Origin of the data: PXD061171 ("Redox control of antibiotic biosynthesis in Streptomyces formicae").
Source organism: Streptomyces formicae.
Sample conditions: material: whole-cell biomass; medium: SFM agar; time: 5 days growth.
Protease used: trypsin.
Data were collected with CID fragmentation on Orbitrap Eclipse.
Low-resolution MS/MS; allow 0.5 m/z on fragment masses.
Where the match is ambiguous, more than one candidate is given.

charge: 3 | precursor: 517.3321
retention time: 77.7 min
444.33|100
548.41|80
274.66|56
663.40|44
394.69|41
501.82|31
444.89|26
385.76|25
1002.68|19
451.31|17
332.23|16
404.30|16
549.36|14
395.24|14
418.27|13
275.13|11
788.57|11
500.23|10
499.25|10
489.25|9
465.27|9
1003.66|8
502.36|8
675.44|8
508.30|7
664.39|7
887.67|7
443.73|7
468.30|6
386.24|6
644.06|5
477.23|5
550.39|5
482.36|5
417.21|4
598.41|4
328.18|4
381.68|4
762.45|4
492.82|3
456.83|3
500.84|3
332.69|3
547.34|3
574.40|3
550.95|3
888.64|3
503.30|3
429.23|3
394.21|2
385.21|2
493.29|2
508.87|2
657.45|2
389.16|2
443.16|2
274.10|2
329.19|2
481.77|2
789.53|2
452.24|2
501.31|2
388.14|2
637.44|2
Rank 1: (tmtpro)-VVATLVDPK(tmtpro) (almost certain, 99%)
Modified residues: a TMTpro tag on the N-terminus and a TMTpro tag on K9
Formula: C59[13C]14H126N12[15N]4O19
Organism: Streptomyces formicae
Fragment annotation: y2++ = 274.66 | y3++ = 332.23 | y4++ = 381.68 | b5-H2O++ = 385.76 | b5++ = 394.69 | b1+ = 404.30 | b6++ = 444.33 | y1+ = 451.31 | y1+ iso1 = 452.24 | y6++ = 489.25 | b7-H2O++ = 492.82 | b7++ = 501.82 | y2+ = 548.41 | y2+ iso1 = 549.36 | b3+ = 574.40 | b4-H2O+ = 657.45 | y3+ = 663.40 | y3+ iso1 = 664.39 | b4+ = 675.44 | y4+ = 762.45 | b5+ = 788.57 | b5+ iso1 = 789.53 | b6+ = 887.67 | b6+ iso1 = 888.64 | b7+ = 1002.68 | b7+ iso1 = 1003.66